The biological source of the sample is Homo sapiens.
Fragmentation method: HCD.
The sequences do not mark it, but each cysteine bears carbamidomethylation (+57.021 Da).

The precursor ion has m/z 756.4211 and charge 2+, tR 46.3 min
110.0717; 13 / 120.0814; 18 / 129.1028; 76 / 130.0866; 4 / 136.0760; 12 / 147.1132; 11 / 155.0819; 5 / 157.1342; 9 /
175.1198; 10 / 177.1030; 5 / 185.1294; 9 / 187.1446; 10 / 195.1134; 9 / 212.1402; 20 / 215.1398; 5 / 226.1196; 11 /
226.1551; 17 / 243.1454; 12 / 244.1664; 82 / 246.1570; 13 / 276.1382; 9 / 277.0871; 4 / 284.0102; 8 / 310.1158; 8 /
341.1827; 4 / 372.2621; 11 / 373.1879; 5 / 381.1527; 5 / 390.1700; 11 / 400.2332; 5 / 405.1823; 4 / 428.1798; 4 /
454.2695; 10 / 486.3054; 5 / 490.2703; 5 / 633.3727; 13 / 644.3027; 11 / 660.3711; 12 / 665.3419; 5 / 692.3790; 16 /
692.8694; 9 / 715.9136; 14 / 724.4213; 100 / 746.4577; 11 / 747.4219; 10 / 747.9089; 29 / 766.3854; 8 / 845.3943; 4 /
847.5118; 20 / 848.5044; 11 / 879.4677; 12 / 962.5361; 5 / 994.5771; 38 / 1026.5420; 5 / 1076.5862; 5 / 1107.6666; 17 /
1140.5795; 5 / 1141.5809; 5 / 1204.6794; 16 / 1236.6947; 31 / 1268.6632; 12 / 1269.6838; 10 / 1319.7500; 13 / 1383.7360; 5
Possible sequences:
1. KM[+15.9949]EIFTLFNKPK	99%
Modifications: oxidation on M2
Calculated monoisotopic mass: 1510.8218 Da
Share of listed intensity explained: 77%
Cleavages seen: 11 of 11
Protein: Raftlin (RFTN1, Q14699)
Protein's organism: Homo sapiens
Residues the ladder does not order: none
Interpreted peaks:
110.0717; 13 "?" / 120.0814; 18 "immonium F" / 129.1028; 76 "y1-H2O" / 130.0866; 4 "y1-NH3" / 136.0760; 12 "?" / 147.1132; 11 "y1" / 155.0819; 5 "?" / 157.1342; 9 "?" /
175.1198; 10 "?" / 177.1030; 5 "?" / 185.1294; 9 "?" / 187.1446; 10 "int(TL-CO)" / 195.1134; 9 "?" / 212.1402; 20 "b2-CH4SO" / 215.1398; 5 "int(TL)" / 226.1196; 11 "?" /
226.1551; 17 "y2-H2O" / 243.1454; 12 "int(NK)" / 244.1664; 82 "y2" / 246.1570; 13 "?" / 276.1382; 9 "b2" / 277.0871; 4 "int(M[+15.9949]E)" / 284.0102; 8 "?" / 310.1158; 8 "?" /
341.1827; 4 "b3-CH4SO" / 372.2621; 11 "y3" / 373.1879; 5 "?" / 381.1527; 5 "?" / 390.1700; 11 "int(M[+15.9949]EI)" / 400.2332; 5 "?" / 405.1823; 4 "b3" / 428.1798; 4 "?" /
454.2695; 10 "b4-CH4SO" / 486.3054; 5 "y4" / 490.2703; 5 "?" / 633.3727; 13 "y5" / 644.3027; 11 "?" / 660.3711; 12 "y11-CH4SO 2+" / 665.3419; 5 "b5" / 692.3790; 16 "y11 2+" /
692.8694; 9 "?" / 715.9136; 14 "?" / 724.4213; 100 "precursor-CH4SO 2+" / 746.4577; 11 "y6" / 747.4219; 10 "precursor-H2O 2+" / 747.9089; 29 "precursor-NH3 2+" / 766.3854; 8 "b6" / 845.3943; 4 "?" /
847.5118; 20 "y7" / 848.5044; 11 "?" / 879.4677; 12 "b7" / 962.5361; 5 "b8-CH4SO" / 994.5771; 38 "y8" / 1026.5420; 5 "b8" / 1076.5862; 5 "b9-CH4SO" / 1107.6666; 17 "y9" /
1140.5795; 5 "b9" / 1141.5809; 5 "b9 iso1" / 1204.6794; 16 "b10-CH4SO" / 1236.6947; 31 "y10" / 1268.6632; 12 "b10" / 1269.6838; 10 "?" / 1319.7500; 13 "?" / 1383.7360; 5 "y11"